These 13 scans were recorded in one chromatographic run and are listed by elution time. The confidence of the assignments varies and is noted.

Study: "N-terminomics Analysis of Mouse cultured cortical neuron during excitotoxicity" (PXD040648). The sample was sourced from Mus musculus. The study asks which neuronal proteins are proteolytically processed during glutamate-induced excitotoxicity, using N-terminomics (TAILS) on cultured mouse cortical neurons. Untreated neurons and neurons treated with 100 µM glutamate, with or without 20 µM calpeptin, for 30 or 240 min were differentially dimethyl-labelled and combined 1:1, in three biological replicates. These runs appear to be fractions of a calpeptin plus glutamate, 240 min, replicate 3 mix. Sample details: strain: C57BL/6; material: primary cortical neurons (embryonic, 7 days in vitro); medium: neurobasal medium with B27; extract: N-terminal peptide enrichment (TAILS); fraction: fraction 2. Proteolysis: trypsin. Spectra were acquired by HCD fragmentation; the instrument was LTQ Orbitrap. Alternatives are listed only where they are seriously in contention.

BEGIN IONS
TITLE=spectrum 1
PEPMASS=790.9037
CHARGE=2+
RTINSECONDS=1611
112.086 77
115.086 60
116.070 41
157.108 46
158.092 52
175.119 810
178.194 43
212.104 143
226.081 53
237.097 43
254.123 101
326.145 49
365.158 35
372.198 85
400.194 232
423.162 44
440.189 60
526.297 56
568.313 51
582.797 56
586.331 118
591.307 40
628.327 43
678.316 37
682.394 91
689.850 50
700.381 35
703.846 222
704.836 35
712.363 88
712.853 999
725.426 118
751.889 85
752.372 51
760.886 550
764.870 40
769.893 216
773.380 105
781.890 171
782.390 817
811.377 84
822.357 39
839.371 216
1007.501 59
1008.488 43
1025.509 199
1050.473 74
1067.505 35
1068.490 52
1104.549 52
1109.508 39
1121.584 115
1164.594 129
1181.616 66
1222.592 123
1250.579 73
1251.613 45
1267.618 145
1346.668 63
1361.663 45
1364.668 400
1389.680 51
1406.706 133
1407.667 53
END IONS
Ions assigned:
imm. R-NH3: 112.09
y1-H2O: 157.11
y1-NH3: 158.09
y1: 175.12
internal PGG: 212.10
b2-H2O: 226.08
internal PNN: 326.15
a3: 372.20
b3: 400.19
internal PNNN: 440.19
y11-NH3++: 582.80
y11++: 591.31
b13++: 703.85
prec-H2O++: 781.89
prec-NH3++: 782.39
a7: 811.38
b7-NH3: 822.36
b7: 839.37
b10: 1050.47
y11-NH3: 1164.59
y11: 1181.62
a12: 1222.59
b12: 1250.58
b13-NH3: 1389.68
b13: 1406.71
Suggested sequence: [+42.0106]-SNRPNNNPGGSLRR
Posterior probability: 0.90
Modified residues: acetylation on the N-terminus; Calculated mass: 1579.7927 Da; Protein's organism: Mus musculus

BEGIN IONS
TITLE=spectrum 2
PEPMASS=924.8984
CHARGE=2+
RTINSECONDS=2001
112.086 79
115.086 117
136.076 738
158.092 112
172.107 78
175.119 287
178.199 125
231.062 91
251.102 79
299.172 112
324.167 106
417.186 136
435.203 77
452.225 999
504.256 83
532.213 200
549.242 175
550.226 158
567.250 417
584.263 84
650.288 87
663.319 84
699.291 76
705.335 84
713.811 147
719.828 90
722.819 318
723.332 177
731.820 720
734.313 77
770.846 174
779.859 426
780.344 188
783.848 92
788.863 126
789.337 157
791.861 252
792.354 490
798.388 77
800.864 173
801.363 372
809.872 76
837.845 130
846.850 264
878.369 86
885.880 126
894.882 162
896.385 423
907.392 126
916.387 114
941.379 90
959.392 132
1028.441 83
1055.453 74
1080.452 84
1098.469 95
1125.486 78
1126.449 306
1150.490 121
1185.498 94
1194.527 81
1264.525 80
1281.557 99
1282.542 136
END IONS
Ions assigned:
imm. R-NH3: 112.09
imm. Y: 136.08
y1-NH3: 158.09
y1: 175.12
b2: 231.06
y4-NH3: 435.20
y4: 452.23
internal YPSR: 504.26
y5-H2O: 549.24
y5-NH3: 550.23
y5: 567.25
b12++: 699.29
y6-H2O: 705.34
y13-NH3++: 719.83
b6: 734.31
y14-H2O++: 800.86
y14-NH3++: 801.36
y14++: 809.87
b15++: 837.85
y8-NH3: 878.37
prec-NH3++: 916.39
y10-NH3: 1098.47
b10: 1126.45
b11-H2O: 1264.53
b11: 1282.54
Suggested sequence: DDYPSRGYGDRDGYGR
Posterior probability: 0.90
Modified residues: none; Calculated mass: 1847.7823 Da

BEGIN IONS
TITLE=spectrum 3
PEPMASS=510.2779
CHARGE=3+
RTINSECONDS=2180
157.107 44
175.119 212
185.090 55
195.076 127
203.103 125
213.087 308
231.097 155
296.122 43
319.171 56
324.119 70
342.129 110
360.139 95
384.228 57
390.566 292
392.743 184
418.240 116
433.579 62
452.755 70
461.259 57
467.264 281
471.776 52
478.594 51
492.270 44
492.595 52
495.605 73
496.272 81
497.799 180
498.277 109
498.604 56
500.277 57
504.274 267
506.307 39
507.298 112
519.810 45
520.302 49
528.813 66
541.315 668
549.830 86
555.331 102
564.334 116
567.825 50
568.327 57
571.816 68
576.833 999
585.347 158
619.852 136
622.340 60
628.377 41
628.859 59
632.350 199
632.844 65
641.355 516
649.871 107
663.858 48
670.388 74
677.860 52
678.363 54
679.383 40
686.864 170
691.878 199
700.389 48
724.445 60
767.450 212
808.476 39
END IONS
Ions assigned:
y1-H2O: 157.11
y1: 175.12
a2: 203.10
b2-H2O: 213.09
b2: 231.10
y3: 319.17
b3-H2O: 342.13
b3: 360.14
y7-NH3++: 384.23
y11+++: 390.57
y7++: 392.74
y4: 418.24
y12+++: 433.58
y13+++: 467.26
y9-NH3++: 497.80
prec-H2O+++: 504.27
y9++: 506.31
y10-NH3++: 541.32
y10++: 549.83
y11-NH3++: 576.83
y11++: 585.35
y12-NH3++: 641.36
y12++: 649.87
b13++: 677.86
b13++ M+1: 678.36
y13-NH3++: 691.88
y13++: 700.39
y7-NH3: 767.45
Suggested sequence: [+42.0106]-STEASARPLRVGSR
Posterior probability: 0.99
Modified residues: acetylation on the N-terminus; Calculated mass: 1527.8118 Da; Protein's organism: Mus musculus

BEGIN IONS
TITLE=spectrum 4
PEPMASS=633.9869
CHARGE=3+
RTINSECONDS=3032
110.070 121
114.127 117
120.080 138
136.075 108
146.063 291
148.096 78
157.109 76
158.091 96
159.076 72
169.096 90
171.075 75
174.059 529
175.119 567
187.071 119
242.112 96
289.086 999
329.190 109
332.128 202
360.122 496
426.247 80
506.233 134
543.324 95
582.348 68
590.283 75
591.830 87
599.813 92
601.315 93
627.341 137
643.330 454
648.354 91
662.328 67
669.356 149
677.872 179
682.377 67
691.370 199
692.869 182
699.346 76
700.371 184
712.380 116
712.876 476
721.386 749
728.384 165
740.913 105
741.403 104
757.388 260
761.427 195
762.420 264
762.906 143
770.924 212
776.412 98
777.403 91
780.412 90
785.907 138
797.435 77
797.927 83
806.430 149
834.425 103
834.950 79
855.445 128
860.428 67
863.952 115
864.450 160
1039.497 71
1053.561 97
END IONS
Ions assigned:
a1: 146.06
y1-H2O: 157.11
y1-NH3: 158.09
internal GT: 159.08
b1: 174.06
y1: 175.12
internal DA: 187.07
b2: 289.09
y3: 329.19
a3: 332.13
b3: 360.12
y5: 582.35
y11++: 591.83
y12++: 627.34
y13-NH3++: 669.36
y13++: 677.87
y14-H2O++: 712.38
y14-NH3++: 712.88
y14++: 721.39
y15++: 770.92
y16-H2O++: 797.44
y16-NH3++: 797.93
y16++: 806.43
y17-NH3++: 855.45
y17++: 863.95
y17++ M+1: 864.45
Suggested sequence: [+42.0106]-MDAVSTATQGTGRPRPGR
Posterior probability: 0.99
Modified residues: acetylation on the N-terminus; Calculated mass: 1898.9381 Da; Protein's organism: Mus musculus

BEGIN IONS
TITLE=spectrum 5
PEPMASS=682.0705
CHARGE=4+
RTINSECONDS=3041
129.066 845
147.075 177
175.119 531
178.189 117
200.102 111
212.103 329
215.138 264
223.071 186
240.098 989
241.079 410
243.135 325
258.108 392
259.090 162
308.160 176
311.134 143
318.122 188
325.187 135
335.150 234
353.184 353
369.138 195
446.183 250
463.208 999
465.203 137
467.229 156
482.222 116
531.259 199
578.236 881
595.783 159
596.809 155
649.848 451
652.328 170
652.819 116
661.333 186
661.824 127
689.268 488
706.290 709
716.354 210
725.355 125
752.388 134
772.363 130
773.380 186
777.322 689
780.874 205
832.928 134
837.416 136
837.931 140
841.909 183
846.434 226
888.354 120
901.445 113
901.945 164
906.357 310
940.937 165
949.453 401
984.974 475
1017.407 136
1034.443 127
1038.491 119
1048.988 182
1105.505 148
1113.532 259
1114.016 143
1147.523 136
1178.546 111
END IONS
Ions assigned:
y1: 175.12
internal QA: 200.10
internal LE-CO: 215.14
b2-H2O: 240.10
b2-NH3: 241.08
internal LE: 243.14
b2: 258.11
y2-NH3: 318.12
y2: 335.15
b3-H2O: 353.18
y3-NH3: 446.18
y3: 463.21
b4-H2O: 482.22
y4: 578.24
y5-NH3: 689.27
y5: 706.29
b12-H2O++: 716.35
b12++: 725.36
y12++: 773.38
y6: 777.32
b13-H2O++: 780.87
b14-H2O++: 837.42
y13++: 841.91
b14++: 846.43
y7-H2O: 888.35
b15-H2O++: 901.45
b15-NH3++: 901.95
y7: 906.36
y15-NH3++: 940.94
y15++: 949.45
y16++: 984.97
y8-NH3: 1017.41
y8: 1034.44
y17++: 1048.99
y18++: 1113.53
y9: 1147.52
Suggested sequence: EQLEEQASQHRLELQEAQDQC[+57.0215]R
Posterior probability: 0.99
Modified residues: carbamidomethylation on C21; Calculated mass: 2724.2522 Da

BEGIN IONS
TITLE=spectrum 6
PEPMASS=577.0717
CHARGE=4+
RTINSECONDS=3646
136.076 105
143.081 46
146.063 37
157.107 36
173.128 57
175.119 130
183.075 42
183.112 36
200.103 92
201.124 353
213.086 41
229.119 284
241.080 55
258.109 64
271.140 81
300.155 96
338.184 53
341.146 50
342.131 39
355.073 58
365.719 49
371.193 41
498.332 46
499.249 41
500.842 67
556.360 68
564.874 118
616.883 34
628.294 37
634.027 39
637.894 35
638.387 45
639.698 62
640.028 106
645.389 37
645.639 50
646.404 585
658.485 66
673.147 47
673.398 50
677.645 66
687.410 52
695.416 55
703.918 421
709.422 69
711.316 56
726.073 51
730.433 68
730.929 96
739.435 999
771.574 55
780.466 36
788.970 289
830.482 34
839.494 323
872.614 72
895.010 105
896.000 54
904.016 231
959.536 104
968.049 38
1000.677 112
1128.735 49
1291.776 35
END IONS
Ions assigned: no ion series assigned
Suggested sequence: no confident match

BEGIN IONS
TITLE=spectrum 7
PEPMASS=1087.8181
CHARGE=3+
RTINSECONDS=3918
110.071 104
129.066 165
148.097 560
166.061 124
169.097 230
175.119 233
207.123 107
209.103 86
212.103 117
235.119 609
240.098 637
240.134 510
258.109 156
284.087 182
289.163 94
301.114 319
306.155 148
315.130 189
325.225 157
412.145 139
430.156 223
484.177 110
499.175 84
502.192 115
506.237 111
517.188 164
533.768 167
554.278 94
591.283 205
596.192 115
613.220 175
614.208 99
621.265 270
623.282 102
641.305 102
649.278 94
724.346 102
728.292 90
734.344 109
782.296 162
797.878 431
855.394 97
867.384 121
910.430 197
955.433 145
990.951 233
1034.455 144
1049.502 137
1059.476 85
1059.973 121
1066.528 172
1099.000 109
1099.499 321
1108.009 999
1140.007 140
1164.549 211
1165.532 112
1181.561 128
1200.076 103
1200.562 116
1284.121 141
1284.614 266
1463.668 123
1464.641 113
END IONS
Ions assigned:
imm. H: 110.07
y1: 175.12
b2-H2O: 240.10
internal PAA: 240.13
b2: 258.11
y2: 289.16
internal QGD: 301.11
internal PHA: 306.16
b3: 315.13
b4-H2O: 412.15
b4: 430.16
b5-H2O: 499.18
internal PHAAE: 506.24
b5: 517.19
y4: 554.28
y9-CH4SO++: 591.28
b6-H2O: 613.22
b6-NH3: 614.21
internal PHAAED: 621.27
y9++: 623.28
y5: 641.31
y6-CH4SO: 724.35
b7: 728.29
b8-NH3: 782.30
y7-CH4SO: 910.43
y8-CH4SO: 1066.53
y19-CH4SO++: 1108.01
y19++: 1140.01
y9-CH4SO: 1181.56
Suggested sequence: [+42.0106]-SQGDSNPAAIPHAAEDIQGDDRWM[+15.9949]SQHNR
Posterior probability: 0.90
Modified residues: acetylation on the N-terminus and oxidation on M24; Calculated mass: 3260.4290 Da; Protein's organism: Mus musculus

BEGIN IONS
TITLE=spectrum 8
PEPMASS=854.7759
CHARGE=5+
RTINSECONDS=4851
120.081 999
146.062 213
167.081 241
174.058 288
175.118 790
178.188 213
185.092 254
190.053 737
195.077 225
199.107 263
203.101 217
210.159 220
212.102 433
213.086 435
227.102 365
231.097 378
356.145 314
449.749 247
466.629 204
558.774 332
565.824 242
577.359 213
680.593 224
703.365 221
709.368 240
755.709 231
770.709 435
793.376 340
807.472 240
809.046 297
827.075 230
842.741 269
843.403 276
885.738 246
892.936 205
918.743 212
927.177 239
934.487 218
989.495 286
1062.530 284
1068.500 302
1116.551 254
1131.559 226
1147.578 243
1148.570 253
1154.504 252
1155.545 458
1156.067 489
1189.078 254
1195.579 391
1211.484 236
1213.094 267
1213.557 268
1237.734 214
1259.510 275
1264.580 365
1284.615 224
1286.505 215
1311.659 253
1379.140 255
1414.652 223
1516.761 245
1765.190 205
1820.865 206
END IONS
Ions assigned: no ion series assigned
Suggested sequence: no reliable match

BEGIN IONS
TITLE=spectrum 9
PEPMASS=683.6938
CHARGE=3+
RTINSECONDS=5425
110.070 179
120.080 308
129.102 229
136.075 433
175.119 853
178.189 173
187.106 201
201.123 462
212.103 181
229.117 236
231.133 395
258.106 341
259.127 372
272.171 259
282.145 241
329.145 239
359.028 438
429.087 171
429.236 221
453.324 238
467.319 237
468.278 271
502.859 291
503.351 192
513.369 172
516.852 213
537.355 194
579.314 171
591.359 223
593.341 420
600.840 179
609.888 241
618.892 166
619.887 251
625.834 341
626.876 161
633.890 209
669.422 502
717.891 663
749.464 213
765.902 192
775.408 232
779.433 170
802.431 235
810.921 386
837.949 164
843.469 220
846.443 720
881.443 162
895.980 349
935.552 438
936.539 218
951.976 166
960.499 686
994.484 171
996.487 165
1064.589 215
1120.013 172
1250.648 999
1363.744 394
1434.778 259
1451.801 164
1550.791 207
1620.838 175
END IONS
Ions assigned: no ion series assigned
Suggested sequence: unknown

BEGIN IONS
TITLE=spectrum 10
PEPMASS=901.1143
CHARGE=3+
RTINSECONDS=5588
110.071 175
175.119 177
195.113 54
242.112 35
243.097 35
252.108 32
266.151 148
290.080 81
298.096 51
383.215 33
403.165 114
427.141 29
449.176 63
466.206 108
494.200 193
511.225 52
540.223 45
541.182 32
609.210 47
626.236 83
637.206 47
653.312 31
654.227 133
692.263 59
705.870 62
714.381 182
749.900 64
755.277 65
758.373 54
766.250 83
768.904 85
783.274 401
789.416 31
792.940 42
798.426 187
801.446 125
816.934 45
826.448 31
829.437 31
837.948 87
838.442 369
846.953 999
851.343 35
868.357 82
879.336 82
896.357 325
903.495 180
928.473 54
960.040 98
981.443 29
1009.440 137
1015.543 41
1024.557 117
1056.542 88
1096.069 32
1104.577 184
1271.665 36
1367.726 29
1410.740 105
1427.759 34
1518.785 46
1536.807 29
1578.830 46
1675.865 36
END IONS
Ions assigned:
imm. H: 110.07
y1: 175.12
internal PP: 195.11
internal PSG: 242.11
b2: 243.10
internal NH: 252.11
internal PPA: 266.15
internal C[+57.0215]E: 290.08
internal HC[+57.0215]: 298.10
internal C[+57.0215]EL: 403.17
internal HC[+57.0215]E: 427.14
a4: 466.21
b4: 494.20
internal HC[+57.0215]EL: 540.22
internal ENHC[+57.0215]: 541.18
a5: 626.24
b5-NH3: 637.21
b5: 654.23
y15-NH3++: 705.87
y15++: 714.38
y16++: 749.90
a6: 755.28
y7-NH3: 758.37
b6-NH3: 766.25
b6: 783.27
y17-H2O++: 789.42
y17++: 798.43
y18-H2O++: 837.95
y18-NH3++: 838.44
y18++: 846.95
a7: 868.36
b7-NH3: 879.34
b7: 896.36
y19++: 903.50
y9-NH3: 928.47
y20++: 960.04
a8: 981.44
b8: 1009.44
y21++: 1024.56
y11-NH3: 1056.54
y22-NH3++: 1096.07
y22++: 1104.58
y15-NH3: 1410.74
y15: 1427.76
y17-NH3: 1578.83
y18-NH3: 1675.87
Suggested sequence: [+42.0106]-AENHC[+57.0215]ELLPPAPSGLGAGLGGGLC[+57.0215]RR
Posterior probability: 0.90
Modified residues: acetylation on the N-terminus, carbamidomethylation on C5 and carbamidomethylation on C24; Calculated mass: 2700.3224 Da; Protein's organism: Mus musculus

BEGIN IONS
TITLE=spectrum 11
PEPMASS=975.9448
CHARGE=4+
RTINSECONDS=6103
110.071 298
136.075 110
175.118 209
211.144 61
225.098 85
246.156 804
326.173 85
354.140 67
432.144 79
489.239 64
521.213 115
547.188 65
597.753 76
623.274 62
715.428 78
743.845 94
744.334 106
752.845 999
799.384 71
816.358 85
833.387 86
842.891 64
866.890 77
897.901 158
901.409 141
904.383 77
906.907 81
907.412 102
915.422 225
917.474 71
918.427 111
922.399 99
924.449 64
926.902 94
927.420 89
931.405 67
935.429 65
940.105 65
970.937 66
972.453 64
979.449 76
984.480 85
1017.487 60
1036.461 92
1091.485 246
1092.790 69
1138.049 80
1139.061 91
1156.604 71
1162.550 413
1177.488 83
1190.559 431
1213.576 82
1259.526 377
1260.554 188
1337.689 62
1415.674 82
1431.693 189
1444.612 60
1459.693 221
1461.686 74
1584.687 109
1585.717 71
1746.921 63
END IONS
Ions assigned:
imm. H: 110.07
y1: 175.12
internal PL: 211.14
internal HS: 225.10
y2: 246.16
internal PLD: 326.17
internal HSE: 354.14
b3: 432.14
y4: 521.21
y10++: 597.75
internal PTAHSE: 623.27
y14-H2O++: 743.85
y14-NH3++: 744.33
y14++: 752.85
b6: 816.36
b14-H2O++: 833.39
y16++: 866.89
b15-H2O++: 897.90
b15++: 906.91
b15++ M+1: 907.41
y17++: 915.42
y18-NH3++: 970.94
b16++: 972.45
y18++: 979.45
b17++: 1036.46
b8: 1091.49
a9: 1162.55
y10-NH3: 1177.49
b9: 1190.56
a12: 1431.69
b12: 1459.69
Suggested sequence: [+42.0106]-MEEIDRFQVPTAHSEMQPLDPAAASISDRDC[+57.0215]DAR
Posterior probability: 0.90
Modified residues: acetylation on the N-terminus and carbamidomethylation on C31; Calculated mass: 3899.7513 Da; Protein's organism: Mus musculus

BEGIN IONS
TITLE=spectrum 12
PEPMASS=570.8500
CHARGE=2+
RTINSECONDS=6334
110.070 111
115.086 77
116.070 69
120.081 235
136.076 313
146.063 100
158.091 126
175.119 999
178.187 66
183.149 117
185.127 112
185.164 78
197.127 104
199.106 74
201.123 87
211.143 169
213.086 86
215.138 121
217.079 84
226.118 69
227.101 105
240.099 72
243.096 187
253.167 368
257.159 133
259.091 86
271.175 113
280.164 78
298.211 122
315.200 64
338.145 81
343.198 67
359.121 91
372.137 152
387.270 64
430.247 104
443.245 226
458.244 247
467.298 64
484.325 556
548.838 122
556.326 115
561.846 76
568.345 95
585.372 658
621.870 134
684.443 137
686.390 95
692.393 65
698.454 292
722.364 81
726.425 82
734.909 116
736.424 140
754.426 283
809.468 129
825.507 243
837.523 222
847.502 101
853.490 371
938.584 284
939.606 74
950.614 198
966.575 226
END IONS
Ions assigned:
a1: 146.06
y1-NH3: 158.09
y1: 175.12
internal LP-CO: 183.15
internal PT: 199.11
internal TV: 201.12
internal LP: 211.14
y2-NH3: 271.18
y3: 387.27
b3: 443.25
y8++: 484.33
b4: 556.33
prec-H2O++: 561.85
y5-NH3: 568.35
y5: 585.37
y6: 698.45
b6-H2O: 736.42
b6: 754.43
y7-NH3: 837.52
b7: 853.49
a8: 938.58
y8-NH3: 950.61
b8: 966.58
Suggested sequence: [+42.0106]-MLRLPTVLR
Posterior probability: 0.99
Modified residues: acetylation on the N-terminus; Calculated mass: 1139.6849 Da; Protein's organism: Mus musculus

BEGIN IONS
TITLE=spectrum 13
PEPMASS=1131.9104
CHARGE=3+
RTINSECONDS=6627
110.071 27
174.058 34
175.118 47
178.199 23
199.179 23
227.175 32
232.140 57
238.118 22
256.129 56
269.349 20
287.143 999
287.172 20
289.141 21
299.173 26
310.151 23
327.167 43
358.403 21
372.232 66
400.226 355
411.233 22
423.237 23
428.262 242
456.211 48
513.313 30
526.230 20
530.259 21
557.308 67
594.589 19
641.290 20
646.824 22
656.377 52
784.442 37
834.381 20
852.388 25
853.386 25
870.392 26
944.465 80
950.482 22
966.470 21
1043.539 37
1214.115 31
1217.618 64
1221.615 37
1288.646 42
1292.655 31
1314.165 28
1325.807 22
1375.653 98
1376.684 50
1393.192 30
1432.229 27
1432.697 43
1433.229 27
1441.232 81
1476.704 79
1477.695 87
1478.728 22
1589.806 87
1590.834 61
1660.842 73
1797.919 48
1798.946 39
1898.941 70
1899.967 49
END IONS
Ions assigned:
imm. H: 110.07
b1: 174.06
y1: 175.12
internal LL: 227.18
y2: 232.14
internal PSA-H2O: 238.12
internal PSA: 256.13
b2: 287.14
internal THA: 310.15
internal PSAA: 327.17
a3: 372.23
b3: 400.23
y4-NH3: 411.23
internal AITH: 423.24
y4: 428.26
internal PSAAE: 456.21
b4: 513.31
y5: 557.31
y6: 656.38
y7: 784.44
y8: 944.47
y9: 1043.54
y11: 1217.62
y12: 1288.65
y13: 1375.65
y29-H2O++: 1432.23
y29-NH3++: 1432.70
y29++: 1441.23
y14: 1476.70
y14 M+1: 1477.70
b15-NH3: 1478.73
y15: 1589.81
y16: 1660.84
y17: 1797.92
y18: 1898.94
b19-H2O: 1899.97
Suggested sequence: [+42.0106]-MLLLPSAAEGQGTAITHALTSASSVC[+57.0215]QVEPVGR
Posterior probability: 0.99
Modified residues: acetylation on the N-terminus and carbamidomethylation on C26; Calculated mass: 3392.7068 Da; Protein's organism: Mus musculus